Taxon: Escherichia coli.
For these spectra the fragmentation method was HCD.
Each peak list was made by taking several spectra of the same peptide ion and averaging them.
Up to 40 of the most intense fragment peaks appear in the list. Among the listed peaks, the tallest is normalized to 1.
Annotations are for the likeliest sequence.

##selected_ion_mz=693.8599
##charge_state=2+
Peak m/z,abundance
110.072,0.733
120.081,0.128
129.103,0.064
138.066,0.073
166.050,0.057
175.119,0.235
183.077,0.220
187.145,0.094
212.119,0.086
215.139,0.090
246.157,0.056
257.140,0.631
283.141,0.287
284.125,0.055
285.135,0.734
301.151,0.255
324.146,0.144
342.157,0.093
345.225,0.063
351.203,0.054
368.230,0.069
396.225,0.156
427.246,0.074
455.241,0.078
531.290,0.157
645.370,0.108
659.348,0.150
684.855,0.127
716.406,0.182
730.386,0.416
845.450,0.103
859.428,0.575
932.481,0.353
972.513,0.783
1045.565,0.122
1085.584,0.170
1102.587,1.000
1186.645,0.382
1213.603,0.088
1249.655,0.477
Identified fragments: 175.119: y1+, 645.370: y6+, 716.406: y7+, 845.450: y8+, 932.481: y9+, 1045.565: y10+, 1102.587: y11+, 1249.655: y12+, 285.135: b2+, 342.157: b3+, 455.241: b4+, 324.146: b3-H2O+, 257.140: a2+, 427.246: a4+, 684.855: prec-H2O++, 187.145: int TI-CO, 215.139: int TI, 283.141: int AQT-H2O, 301.151: int AQT, 110.072: imm. H, 120.081: imm. F
Possible peptides: {"HFGLSEAGAQTIR": "confident, 99%"}
PTMs: none; Share of listed intensity explained: 62%; Cleavages seen: 8 of 12